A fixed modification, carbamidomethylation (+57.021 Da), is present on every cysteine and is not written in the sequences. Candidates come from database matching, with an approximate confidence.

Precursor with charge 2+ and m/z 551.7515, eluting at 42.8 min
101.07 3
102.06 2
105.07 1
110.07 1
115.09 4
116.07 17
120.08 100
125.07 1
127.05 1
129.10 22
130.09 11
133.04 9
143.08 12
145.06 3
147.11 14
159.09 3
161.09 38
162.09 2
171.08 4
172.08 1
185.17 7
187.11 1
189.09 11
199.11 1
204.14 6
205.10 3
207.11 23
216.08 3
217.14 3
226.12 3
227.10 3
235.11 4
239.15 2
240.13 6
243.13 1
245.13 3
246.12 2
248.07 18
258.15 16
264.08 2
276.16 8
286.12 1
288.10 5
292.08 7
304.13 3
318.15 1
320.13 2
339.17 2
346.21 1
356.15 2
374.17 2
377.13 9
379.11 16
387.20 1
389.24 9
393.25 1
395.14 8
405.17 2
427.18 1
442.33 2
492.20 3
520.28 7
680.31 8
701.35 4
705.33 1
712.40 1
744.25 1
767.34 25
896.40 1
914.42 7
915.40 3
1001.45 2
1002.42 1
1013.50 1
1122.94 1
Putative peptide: TSFSCMLEK [very strong, 99%]
Modified residues: only the fixed ones | Molecular formula: C46H75N11O16S2 | Precursor mass error: +4.5 ppm | Backbone bonds with an ion: 8 of 8 | From protein: Isochorismatase family protein (FUT82_04275, A0A0B7GSU1) | Position in protein: 79-87 | Measured neutral mass: 1101.488 Da
Labelled peaks:
  120.08 imm F
  161.09 a2
  767.34 y6
  207.11 int. SF-28
  129.10 y1-18
  248.07 int. SC
  379.11 int. SCM
  258.15 y2-18
  147.11 y1
  189.09 b2
  130.09 y1-17
  389.24 y3
  133.04 imm C(cam)
  377.13 int. FSC-18
  680.31 y5
  395.14 int. FSC
  276.16 y2
  292.08 int. CM
  520.28 y4
  914.42 y7
  235.11 int. SF
  171.08 b2-18
  245.13 int. ML
  492.20 int. SCML
  217.14 int. ML-28
  374.17 int. MLE
  264.08 int. CM-28
  405.17 int. CML
  1001.45 y8
  102.06 imm E
  896.40 y7-18
  243.13 int. LE
  318.15 b3-18

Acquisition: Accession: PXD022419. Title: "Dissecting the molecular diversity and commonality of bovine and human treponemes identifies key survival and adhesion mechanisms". The sample: material: cell pellet. Peptides were produced with trypsin as the protease. Mass spectrometer: Q Exactive.